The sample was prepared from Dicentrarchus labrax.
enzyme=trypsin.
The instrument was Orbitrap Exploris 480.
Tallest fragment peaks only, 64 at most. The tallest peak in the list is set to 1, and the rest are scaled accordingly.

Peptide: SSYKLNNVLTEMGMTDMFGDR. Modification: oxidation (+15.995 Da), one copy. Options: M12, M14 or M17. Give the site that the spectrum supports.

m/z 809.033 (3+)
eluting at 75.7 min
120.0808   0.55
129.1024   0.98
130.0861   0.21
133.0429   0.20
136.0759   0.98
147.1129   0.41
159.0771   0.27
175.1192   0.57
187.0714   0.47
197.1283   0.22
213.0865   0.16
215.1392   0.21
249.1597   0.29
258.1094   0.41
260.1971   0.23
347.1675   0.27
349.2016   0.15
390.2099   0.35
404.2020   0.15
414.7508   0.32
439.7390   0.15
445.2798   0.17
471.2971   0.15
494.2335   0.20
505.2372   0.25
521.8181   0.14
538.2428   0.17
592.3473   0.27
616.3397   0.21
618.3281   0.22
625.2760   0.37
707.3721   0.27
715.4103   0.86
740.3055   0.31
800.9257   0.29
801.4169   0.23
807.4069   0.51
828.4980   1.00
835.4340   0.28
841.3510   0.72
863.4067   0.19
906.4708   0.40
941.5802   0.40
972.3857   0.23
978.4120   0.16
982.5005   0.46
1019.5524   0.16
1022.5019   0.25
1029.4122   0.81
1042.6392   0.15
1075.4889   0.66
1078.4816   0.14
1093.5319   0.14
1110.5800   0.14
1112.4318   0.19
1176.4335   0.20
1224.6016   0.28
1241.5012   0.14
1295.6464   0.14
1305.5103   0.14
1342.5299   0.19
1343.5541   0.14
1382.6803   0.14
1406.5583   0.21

The modification must be on M12, not on M14, to fit y_8+ at 972.3857 and y_9+ at 1029.4122. The ions y_5+ at 625.2760, y_7+ at 841.3510 and y_9+ at 1029.4122 fit M12 and not M17. The site is M12, and the peptide is written SSYKLNNVLTEM(+15.99)GMTDMFGDR.

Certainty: 0.99
Fragment assignments: 120.0808 imm. F, 136.0759 imm. Y, 175.1192 y_1+, 347.1675 y_3+, 404.2020 b_7++, 494.2335 y_4+, 625.2760 y_5+, 740.3055 y_6+, 807.4069 b_7+, 841.3510 y_7+, 906.4708 b_8+, 972.3857 y_8+, 1019.5524 b_9+, 1029.4122 y_9+, 1176.4335 y_10+, 1241.5012 y_11-CH4SO+, 1305.5103 y_11+, 1406.5583 y_12+